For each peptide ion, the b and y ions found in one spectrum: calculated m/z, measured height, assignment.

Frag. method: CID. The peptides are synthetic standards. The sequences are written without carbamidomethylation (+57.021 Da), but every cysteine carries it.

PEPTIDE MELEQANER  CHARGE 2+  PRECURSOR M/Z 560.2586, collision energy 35
175.119(2) y1
245.124(1) y4^2
261.090(50) b2
304.162(6) y2
309.154(1) y5^2
373.675(2) y6^2
374.174(21) b3
418.204(24) y3
430.217(21) y7^2
489.242(37) y4
494.738(5) y8^2
503.217(22) b4
617.300(57) y5
631.276(11) b5
702.313(10) b6
746.343(56) y6
816.356(3) b7
859.427(100) y7
945.398(3) b8
988.469(9) y8

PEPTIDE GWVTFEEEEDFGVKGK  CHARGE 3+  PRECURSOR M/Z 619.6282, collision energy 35
204.134(1) y2
216.152(5) y4^2
244.108(13) b2
318.197(1) y6^2
332.229(1) y3
343.176(3) b3
375.711(1) y7^2
431.298(1) y4
440.232(1) y8^2
444.224(2) b4
488.319(3) y5
569.275(2) y10^2
591.293(8) b5
635.388(1) y6
707.330(11) y12^2
720.335(1) b6
750.414(1) y7
757.854(58) y13^2
807.388(100) y14^2
827.375(2) b14^2
849.378(1) b7
855.886(2) b15^2
879.457(1) y8
900.428(1) y15^2
978.420(1) b8
1008.500(1) y9
1222.490(1) b10
1426.580(1) b12

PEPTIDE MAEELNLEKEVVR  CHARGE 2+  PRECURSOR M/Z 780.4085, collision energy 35
274.187(5) y2
332.127(9) b3
373.256(17) y3
380.222(1) y6^2
436.764(1) y7^2
461.170(12) b4
493.785(4) y8^2
502.298(29) y4
550.327(15) y9^2
574.254(5) b5
594.284(1) b10^2
614.848(31) y10^2
630.393(56) y5
679.370(51) y11^2
688.297(8) b6
693.353(2) b12^2
714.888(26) y12^2
759.436(60) y6
801.381(10) b7
872.520(46) y7
930.424(7) b8
986.563(100) y8
1058.519(3) b9
1099.647(49) y9
1187.561(13) b10
1228.690(10) y10
1286.630(8) b11
1357.732(7) y11
1385.698(12) b12
1428.769(3) y12

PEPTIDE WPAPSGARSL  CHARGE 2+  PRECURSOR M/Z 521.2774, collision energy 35
219.134(1) y2
252.150(1) y5^2
284.139(8) b2
295.666(1) y6^2
344.193(24) y7^2
355.176(36) b3
375.235(3) y3
379.711(15) y8^2
412.214(2) b8^2
428.238(16) y9^2
446.272(5) y4
452.229(1) b4
455.730(7) b9^2
503.294(39) y5
539.261(1) b5
590.326(8) y6
596.283(1) b6
667.320(1) b7
687.378(100) y7
758.416(33) y8
823.421(1) b8
855.468(19) y9
910.453(2) b9

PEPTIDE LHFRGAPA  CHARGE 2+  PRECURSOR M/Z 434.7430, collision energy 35
187.108(30) y2
236.137(1) y5^2
251.150(52) b2
258.145(1) y3
277.664(1) b4^2
306.174(1) b5^2
315.166(1) y4
341.693(7) b6^2
378.201(90) y7^2
390.219(27) b7^2
398.219(4) b3
471.267(6) y5
554.320(3) b4
611.341(1) b5
618.336(100) y6
682.378(54) b6
755.395(2) y7
779.431(1) b7

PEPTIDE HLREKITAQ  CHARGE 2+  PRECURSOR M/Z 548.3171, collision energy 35
218.114(4) y2
251.150(10) b2
268.651(1) b4^2
319.161(3) y3
332.698(1) b5^2
389.240(2) b6^2
407.251(3) b3
423.246(1) y7^2
432.245(2) y4
439.764(23) b7^2
475.283(100) b8^2
479.788(2) y8^2
536.294(5) b4
560.340(1) y5
664.389(12) b5
689.383(1) y6
777.473(18) b6
845.484(8) y7
878.521(3) b7
949.558(8) b8
958.568(3) y8

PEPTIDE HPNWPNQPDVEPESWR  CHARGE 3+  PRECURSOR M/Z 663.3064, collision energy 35
224.619(1) y3^2
235.119(6) b2
268.124(1) b4^2
289.140(1) y4^2
337.666(19) y5^2
349.162(5) b3
361.198(5) y2
373.672(7) b6^2
402.188(3) y6^2
437.701(23) b7^2
448.230(8) y3
451.722(5) y7^2
486.228(5) b8^2
509.235(6) y8^2
535.241(25) b4
543.741(6) b9^2
557.762(100) y9^2
577.273(15) y4
593.275(32) b10^2
632.294(9) b5
657.797(1) b11^2
674.326(60) y5
678.813(2) y11^2
706.323(1) b12^2
727.339(15) y12^2
746.337(6) b6
770.844(9) b13^2
803.368(24) y6
820.379(6) y13^2
874.395(48) b7
877.400(7) y14^2
902.437(8) y7
907.400(9) b15^2
925.926(2) y15^2
971.448(4) b8
1017.464(5) y8
1086.475(4) b9
1114.516(41) y9
1185.544(2) b10
1314.586(7) b11